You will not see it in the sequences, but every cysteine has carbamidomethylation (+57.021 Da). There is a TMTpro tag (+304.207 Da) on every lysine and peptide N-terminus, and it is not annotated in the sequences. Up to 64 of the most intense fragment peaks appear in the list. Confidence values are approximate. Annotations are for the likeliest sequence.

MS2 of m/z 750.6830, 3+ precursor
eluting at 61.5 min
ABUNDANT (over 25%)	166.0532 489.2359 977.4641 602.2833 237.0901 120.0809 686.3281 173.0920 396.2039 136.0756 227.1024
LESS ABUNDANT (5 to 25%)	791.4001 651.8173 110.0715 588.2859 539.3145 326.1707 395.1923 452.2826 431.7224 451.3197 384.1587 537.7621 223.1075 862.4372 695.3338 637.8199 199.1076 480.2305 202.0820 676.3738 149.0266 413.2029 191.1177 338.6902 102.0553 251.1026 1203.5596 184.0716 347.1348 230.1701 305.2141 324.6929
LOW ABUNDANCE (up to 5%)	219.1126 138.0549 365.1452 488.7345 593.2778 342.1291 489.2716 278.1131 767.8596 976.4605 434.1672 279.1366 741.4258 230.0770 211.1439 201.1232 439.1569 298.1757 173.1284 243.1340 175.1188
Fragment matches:
- 166.0532: y1 +M[+15.9949]
- 237.0901: y2 +A
- 384.1587: y3 +F
- 452.2826: b1 +F
- 539.3145: b2 +S
- 676.3738: b3 +H
- 338.6902: b3(2+)
- 791.4001: b4 +D
- 396.2039: b4(2+)
- 862.4372: b5 +A
- 431.7224: b5(2+)
- 977.4641: b6 +D
- 489.2359: b6(2+)
- 537.7621: b7(2+) +P
- 1203.5596: b8 +E
- 602.2833: b8(2+)
- 651.8173: b9(2+) +V
- 695.3338: b10(2+) +S
- 173.0920: y2-CH4SO
- 480.2305: b6-H2O(2+)
- 593.2778: b8-H2O(2+)
- 686.3281: b10-H2O(2+)
- 767.8596: b11-H2O(2+)
- 173.1284: internal-SI-CO
- 184.0716: internal-NS-H2O
- 191.1177: internal-FA-CO
- 199.1076: internal-PE-CO
- 201.1232: internal-SI
- 202.0820: internal-NS
- 219.1126: internal-FA
- 223.1075: internal-SY-CO
- 227.1024: internal-PE
- 251.1026: internal-SY
- 278.1131: internal-YN
- 326.1707: internal-PEV
- 342.1291: internal-DPE
- 347.1348: internal-SYN-H2O
- 365.1452: internal-SYN
- 413.2029: internal-PEVS
- 439.1569: internal-HDAD
- 102.0553: imm. E
- 110.0715: imm. H
- 120.0809: imm. F
- 136.0756: imm. Y
- 305.2141: tag ion
Top hit: FSHDADPEVSYNSIFAM[+15.9949]
How sure: 0.99
Molecular formula: C94[13C]7H145N21[15N]2O33S
Share of listed intensity explained: 88%
Backbone bonds with an ion: 13 of 16
Source protein: 26S proteasome non-ATPase regulatory subunit 2 (PSMD2, Q13200)
Protein positions: 713-729
Organism: Homo sapiens
Order taken from the database: Y11-I14

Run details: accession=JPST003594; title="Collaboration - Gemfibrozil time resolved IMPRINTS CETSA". Sample species: Homo sapiens. Time-resolved IMPRINTS-CETSA (thermal shift proteomics) study of PC3 prostate cancer cells treated with 1 mM gemfibrozil, to find proteins whose thermal stability changes over time after treatment. DMSO control and four treatment times (30 min, 2 h, 6 h, 12 h) in three biological replicates were TMT16-multiplexed per heating temperature and fractionated before LC-MS. The sample: strain: PC3; fraction: 7. Proteolysis: trypsin. Acquisition: HCD on Q Exactive.